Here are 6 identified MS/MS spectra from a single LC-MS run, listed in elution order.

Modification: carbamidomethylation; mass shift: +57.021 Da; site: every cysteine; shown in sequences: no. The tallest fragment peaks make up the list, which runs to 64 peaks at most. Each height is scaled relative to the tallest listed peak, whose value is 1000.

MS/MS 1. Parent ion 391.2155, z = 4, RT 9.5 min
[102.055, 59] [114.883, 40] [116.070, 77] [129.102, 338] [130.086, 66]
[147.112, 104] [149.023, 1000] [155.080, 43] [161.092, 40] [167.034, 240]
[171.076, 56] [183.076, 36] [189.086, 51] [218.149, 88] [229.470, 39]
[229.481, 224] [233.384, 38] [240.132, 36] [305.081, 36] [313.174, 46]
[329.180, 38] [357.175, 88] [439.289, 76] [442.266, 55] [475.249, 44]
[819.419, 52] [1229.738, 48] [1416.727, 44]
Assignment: LKEAISTSKEQEAK
Confidence in the match: 0.90
Close rivals: -
Mods: none; Calculated mass: 1560.8359 Da; Explained intensity: 27%
What each peak is:
  102.06 Imm-E
  129.10 y1-H2O
  130.09 y1-NH3
  147.11 y1
  218.15 y2
  329.18 y3-H2O
  442.27 b4
  475.25 y4
  819.42 y7

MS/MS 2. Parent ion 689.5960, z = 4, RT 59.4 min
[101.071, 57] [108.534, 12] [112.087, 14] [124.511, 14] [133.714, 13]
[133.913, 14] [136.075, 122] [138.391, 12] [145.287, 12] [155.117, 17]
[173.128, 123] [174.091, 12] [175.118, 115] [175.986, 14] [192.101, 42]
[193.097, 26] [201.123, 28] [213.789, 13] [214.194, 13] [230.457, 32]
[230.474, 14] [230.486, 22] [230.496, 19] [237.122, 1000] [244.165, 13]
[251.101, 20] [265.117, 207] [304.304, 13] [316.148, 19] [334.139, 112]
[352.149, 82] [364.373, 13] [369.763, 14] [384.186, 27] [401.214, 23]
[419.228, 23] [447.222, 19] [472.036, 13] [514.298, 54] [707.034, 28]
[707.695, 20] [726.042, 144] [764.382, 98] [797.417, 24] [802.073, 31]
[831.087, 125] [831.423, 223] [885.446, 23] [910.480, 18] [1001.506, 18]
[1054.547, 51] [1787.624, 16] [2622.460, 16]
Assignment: TYSIDGPNASRPQSARPSINEIPER
Confidence in the match: 0.90
Close rivals: -
Mods: none; Calculated mass: 2754.3685 Da; Explained intensity: 86%
What each peak is:
  101.07 Imm-Q
  112.09 Imm-R-NH3
  136.08 Imm-Y
  173.13 int(SI-CO)
  175.12 y1
  201.12 int(SI)
  237.12 a2
  251.10 int(YS)
  265.12 b2
  316.15 int(SID)
  334.14 b3-H2O
  352.15 b3
  384.19 y3-NH3
  401.21 y3
  447.22 b4-H2O
  514.30 y4
  707.03 y19(3+)
  726.04 y20(3+)
  764.38 y21(3+)
  797.42 y14(2+)
  802.07 y22(3+)
  831.09 y23(3+)
  831.42 y23(3+)+i
  885.45 y24(3+)
  910.48 y16-NH3(2+)
  1054.55 y9

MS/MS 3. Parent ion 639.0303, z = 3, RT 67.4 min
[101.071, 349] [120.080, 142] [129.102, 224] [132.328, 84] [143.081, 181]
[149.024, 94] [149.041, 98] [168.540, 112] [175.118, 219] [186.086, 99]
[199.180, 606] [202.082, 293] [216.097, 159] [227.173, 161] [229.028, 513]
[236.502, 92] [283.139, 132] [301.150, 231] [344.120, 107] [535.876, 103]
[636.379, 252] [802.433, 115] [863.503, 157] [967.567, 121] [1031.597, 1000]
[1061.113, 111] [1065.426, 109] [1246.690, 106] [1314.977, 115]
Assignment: LLSNVAASQPANISVFKR
Confidence in the match: 0.90
Close rivals: -
Mods: none; Calculated mass: 1914.0687 Da; Explained intensity: 67%
What each peak is:
  101.07 Imm-Q
  120.08 Imm-F
  143.08 int(AA)
  175.12 y1
  186.09 int(AN)
  199.18 a2
  202.08 int(SN)
  216.10 int(SQ)
  227.17 b2
  283.14 int(PAN)
  301.15 int(SNV)
  636.38 y5
  863.50 y7
  1031.60 y9
  1246.69 y11

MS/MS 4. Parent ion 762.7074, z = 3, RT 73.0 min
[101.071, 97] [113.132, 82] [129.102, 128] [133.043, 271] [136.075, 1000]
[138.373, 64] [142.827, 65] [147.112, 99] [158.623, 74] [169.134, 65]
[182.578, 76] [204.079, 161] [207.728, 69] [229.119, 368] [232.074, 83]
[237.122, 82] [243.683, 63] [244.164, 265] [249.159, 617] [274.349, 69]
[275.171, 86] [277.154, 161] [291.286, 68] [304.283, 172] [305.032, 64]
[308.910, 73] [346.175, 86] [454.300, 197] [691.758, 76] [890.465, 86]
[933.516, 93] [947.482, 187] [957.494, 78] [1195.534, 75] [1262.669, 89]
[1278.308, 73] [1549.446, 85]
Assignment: YLCASSVGGETLDKAVCSLQK
Confidence in the match: 0.90
Close rivals: -
Mods: only the fixed ones; Calculated mass: 2285.1032 Da; Explained intensity: 48%
What each peak is:
  101.07 Imm-Q
  129.10 y1-H2O
  133.04 Imm-C(cam)
  136.08 Imm-Y
  147.11 y1
  249.16 a2
  275.17 y2
  277.15 b2
  933.52 y8
  1262.67 y11

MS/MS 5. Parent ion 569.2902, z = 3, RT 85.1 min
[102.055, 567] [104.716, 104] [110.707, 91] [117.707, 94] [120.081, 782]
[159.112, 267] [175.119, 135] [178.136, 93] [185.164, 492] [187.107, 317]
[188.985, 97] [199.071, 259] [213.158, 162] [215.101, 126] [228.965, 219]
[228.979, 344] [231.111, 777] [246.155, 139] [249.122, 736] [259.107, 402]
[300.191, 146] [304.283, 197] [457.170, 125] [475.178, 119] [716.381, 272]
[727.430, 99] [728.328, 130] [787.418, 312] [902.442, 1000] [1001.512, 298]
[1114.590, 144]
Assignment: EFESVLVDAFSHVAR
Confidence in the match: 0.99
Close rivals: -
Mods: none; Calculated mass: 1704.8471 Da; Explained intensity: 71%
What each peak is:
  102.06 a1
  120.08 Imm-F
  159.11 int(SV-CO)
  175.12 y1
  185.16 int(VL-CO)
  187.11 int(SV)
  213.16 int(VL)
  215.10 int(VD)
  246.16 y2
  249.12 a2
  259.11 b2-H2O
  300.19 int(SVL)
  475.18 b4-H2O
  716.38 y6
  787.42 y7
  902.44 y8
  1001.51 y9
  1114.59 y10

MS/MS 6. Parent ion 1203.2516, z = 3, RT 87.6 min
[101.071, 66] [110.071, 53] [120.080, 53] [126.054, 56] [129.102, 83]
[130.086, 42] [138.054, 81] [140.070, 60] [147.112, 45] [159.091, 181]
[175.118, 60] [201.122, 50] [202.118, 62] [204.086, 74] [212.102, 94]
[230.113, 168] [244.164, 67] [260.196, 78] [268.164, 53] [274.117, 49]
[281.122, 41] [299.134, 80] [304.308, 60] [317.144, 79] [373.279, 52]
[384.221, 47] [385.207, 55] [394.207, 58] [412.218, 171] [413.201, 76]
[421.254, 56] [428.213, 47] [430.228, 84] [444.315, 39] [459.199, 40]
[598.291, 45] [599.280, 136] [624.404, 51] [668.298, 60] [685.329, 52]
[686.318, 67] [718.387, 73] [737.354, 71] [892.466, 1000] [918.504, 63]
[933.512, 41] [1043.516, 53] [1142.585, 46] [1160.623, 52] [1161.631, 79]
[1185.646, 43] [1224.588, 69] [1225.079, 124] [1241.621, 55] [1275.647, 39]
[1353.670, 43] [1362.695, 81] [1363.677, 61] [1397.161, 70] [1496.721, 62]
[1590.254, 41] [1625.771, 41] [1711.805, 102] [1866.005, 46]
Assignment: QTSLWSLSSAVPSQSSIHSFDSDLESLCNALLK
Confidence in the match: 0.90
Close rivals: -
Mods: only the fixed ones; Calculated mass: 3606.7512 Da; Explained intensity: 53%
What each peak is:
  101.07 a1
  110.07 Imm-H
  120.08 Imm-F
  129.10 y1-H2O
  130.09 y1-NH3
  147.11 y1
  159.09 Imm-W
  201.12 int(SL)
  202.12 a2
  212.10 b2-H2O
  230.11 b2
  260.20 y2
  268.16 int(AVP)
  274.12 int(WS)
  299.13 b3-H2O
  317.14 b3
  373.28 y3
  412.22 b4-H2O
  413.20 b4-NH3
  430.23 b4
  444.32 y4
  459.20 int(LCNA)
  598.29 b5-H2O
  599.28 b5-NH3
  685.33 b6-H2O
  686.32 b6-NH3
  718.39 y6
  918.50 y8
  1043.52 b10-H2O
  1142.59 b11-H2O
  1160.62 y10
  1224.59 y22(2+)
  1225.08 y22(2+)+i
  1275.65 y11
  1362.70 y12
  1496.72 y28(2+)
  1711.81 y15

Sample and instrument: The sample analysed here came from Homo sapiens. The sample: strain: HEK293T; material: cells, streptavidin pull-down of biotinylated proteins; treatment: biotin; dose: 500 µM biotin; time: 0.5 h biotin labelling; medium: DMEM with 10% fetal bovine serum. Proteolysis was carried out with trypsin. The fragmentation method was HCD, and the measurements were made on LTQ Orbitrap Velos.